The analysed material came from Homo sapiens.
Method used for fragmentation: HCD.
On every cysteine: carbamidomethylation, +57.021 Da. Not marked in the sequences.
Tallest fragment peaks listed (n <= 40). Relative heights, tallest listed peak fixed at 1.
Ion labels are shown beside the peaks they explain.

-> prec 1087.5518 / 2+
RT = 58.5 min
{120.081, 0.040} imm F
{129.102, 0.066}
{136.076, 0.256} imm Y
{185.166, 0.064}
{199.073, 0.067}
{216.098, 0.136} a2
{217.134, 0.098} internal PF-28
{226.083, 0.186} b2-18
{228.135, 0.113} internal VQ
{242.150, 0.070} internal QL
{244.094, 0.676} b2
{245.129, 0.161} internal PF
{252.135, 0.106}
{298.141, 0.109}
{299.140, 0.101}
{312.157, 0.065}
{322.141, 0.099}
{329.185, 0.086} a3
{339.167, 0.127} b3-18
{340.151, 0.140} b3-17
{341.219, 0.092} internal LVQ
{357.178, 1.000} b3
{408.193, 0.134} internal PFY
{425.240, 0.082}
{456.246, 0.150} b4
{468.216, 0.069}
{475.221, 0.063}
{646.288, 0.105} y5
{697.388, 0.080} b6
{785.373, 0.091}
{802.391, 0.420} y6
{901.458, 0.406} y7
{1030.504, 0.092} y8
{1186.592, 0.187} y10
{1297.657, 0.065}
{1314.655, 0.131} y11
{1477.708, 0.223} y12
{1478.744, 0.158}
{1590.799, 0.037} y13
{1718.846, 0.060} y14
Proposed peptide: NELVQLYQVGEVRPFYYG
Estimated probability: 99%
PTMs: none
Chemical formula: C102H148N24O29
Monoisotopic mass: 2173.0844 Da
Share of listed intensity explained: 81%
Precursor neutral mass: 2173.089 Da
Order not fixed by the main ion series: N1-E2, V9-G10, P14-G18